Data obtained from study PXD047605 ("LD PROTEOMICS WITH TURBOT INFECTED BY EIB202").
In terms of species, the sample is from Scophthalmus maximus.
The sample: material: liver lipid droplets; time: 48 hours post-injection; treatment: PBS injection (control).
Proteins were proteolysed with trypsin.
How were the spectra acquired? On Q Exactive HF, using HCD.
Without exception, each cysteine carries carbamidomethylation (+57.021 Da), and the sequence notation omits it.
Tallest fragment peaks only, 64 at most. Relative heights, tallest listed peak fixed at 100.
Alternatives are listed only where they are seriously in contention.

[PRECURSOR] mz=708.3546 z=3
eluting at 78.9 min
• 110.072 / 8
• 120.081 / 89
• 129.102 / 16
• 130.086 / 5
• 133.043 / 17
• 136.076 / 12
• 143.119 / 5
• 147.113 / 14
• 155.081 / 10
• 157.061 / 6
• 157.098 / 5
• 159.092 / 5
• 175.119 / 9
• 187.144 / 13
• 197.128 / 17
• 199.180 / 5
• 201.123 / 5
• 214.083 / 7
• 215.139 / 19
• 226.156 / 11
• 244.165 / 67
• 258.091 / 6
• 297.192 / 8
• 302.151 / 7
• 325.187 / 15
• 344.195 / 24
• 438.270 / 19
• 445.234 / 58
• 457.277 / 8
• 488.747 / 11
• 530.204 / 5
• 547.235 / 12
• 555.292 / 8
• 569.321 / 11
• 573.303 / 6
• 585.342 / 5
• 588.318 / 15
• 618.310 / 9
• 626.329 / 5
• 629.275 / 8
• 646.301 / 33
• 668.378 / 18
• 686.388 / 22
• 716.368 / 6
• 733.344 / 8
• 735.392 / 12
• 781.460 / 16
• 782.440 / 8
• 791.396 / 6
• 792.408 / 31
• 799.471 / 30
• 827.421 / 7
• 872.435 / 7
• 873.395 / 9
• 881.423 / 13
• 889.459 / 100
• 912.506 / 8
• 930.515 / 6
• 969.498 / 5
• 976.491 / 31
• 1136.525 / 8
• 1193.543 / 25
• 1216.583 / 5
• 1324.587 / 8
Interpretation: LTFPGGLLMGCSPGFMNVPK
Match probability: 0.99
Other candidates: none found
Theoretical neutral mass: 2122.0414 Da
Precursor neutral mass: 2122.042 Da
Fragment ions: 147.11 = y1, 244.17 = y2, 457.28 = y4, 588.32 = y5, 735.39 = y6, 792.41 = y7, 889.46 = y8, 445.23 = y8++, 976.49 = y9, 488.75 = y9++, 1136.53 = y10, 1193.54 = y11, 1324.59 = y12, 881.42 = y17++, 215.14 = b2, 573.30 = b6, 686.39 = b7, 799.47 = b8, 930.52 = b9, 129.10 = y1-H2O, 130.09 = y1-NH3, 226.16 = y2-H2O, 872.44 = y8-NH3, 197.13 = b2-H2O, 344.20 = b3-H2O, 555.29 = b6-H2O, 668.38 = b7-H2O, 781.46 = b8-H2O, 912.51 = b9-H2O, 1216.58 = b12-H2O, 187.14 = a2, 155.08 = int(PG), 302.15 = int(FPG), 325.19 = int(PGGL), 438.27 = int(PGGLL), 547.24 = int(PGFMN), 646.30 = int(PGFMNV), 120.08 = imm F, 133.04 = imm C(cam)